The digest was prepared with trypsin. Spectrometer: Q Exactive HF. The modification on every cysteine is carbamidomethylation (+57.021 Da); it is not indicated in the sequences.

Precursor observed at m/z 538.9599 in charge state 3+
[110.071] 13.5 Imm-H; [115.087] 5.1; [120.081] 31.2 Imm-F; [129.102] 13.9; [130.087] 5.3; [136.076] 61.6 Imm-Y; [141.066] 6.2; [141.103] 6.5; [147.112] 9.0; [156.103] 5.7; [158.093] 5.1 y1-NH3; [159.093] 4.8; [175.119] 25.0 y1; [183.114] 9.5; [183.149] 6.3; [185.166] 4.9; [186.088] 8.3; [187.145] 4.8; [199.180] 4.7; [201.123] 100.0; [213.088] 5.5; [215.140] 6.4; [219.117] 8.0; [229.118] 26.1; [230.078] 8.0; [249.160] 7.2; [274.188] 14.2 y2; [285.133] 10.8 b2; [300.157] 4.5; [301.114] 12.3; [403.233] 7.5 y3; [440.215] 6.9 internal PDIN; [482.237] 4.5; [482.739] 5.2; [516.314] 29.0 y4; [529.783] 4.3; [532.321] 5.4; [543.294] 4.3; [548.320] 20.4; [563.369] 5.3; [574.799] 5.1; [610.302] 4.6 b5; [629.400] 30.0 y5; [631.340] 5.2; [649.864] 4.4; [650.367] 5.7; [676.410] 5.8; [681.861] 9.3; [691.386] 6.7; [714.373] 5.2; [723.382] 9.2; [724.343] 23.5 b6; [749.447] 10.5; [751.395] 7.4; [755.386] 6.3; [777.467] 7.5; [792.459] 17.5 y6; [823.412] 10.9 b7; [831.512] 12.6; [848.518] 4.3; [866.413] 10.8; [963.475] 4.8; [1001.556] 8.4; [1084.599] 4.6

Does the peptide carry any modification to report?
No.

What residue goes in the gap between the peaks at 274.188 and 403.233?
Gap 129.045: glutamate (E), residue mass 129.043.

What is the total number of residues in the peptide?
The peptide is 13 residues long.

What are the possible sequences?
FHPDINVYIIEVR
Match confidence: near certain, 99%

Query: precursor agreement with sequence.
Calculated m/z 538.9595 implies an error of +0.8 ppm.